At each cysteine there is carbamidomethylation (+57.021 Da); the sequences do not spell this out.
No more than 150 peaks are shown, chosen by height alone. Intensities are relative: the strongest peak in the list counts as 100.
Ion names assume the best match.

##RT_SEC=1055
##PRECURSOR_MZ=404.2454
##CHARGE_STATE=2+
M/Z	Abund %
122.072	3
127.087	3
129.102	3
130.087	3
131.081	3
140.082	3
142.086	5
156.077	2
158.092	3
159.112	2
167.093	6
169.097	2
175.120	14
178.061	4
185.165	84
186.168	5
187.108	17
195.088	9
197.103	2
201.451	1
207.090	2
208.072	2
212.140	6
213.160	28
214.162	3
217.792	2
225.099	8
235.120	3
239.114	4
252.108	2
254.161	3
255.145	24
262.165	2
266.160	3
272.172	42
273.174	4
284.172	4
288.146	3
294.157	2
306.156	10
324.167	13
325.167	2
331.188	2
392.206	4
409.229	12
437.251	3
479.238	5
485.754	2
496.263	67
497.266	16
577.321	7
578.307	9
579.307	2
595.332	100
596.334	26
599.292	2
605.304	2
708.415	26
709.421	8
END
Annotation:
y(5) 595.332
a(2) 185.165
y(4) 496.263
y(2) 272.172
b(2) 213.160
y(6) 708.415
y(5) iso1 596.334
y(2)-NH3 255.145
int(VS) 187.108
y(4) iso1 497.266
y(1) 175.120
int(VSH) 324.167
y(3) 409.229
int(VSH-H2O) 306.156
y(5)-NH3 578.307
int(SH) 225.099
y(6) iso1 709.421
y(5)-H2O 577.321
y(4)-NH3 479.238
a(2) iso1 186.168
y(2) iso1 273.174
y(3)-NH3 392.206
int(HP) 235.120
b(2) iso1 214.162
y(1)-NH3 158.092
int(LVSH) 437.251
y(2)-H2O 254.161
int(VSH) iso1 325.167
int(VS-H2O) 169.097
int(SH-H2O) 207.090
y(5)-NH3 iso1 579.307
int(SH-CO) 197.103
int(VS-CO) 159.112
Peptide call: VLVSHPR (confidence 99%)
Modifications: none | Mass error: -0.0 ppm | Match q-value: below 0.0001 | Protein match: DNA-binding dual transcriptional regulator OmpR (ompR, B4EZJ3) | Observed mass: 806.476 Da | Order taken from the database: none

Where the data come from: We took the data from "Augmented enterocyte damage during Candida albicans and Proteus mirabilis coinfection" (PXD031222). The study covers Candida albicans and Proteus mirabilis HI4320. enzyme=trypsin. Run on Q Exactive HF.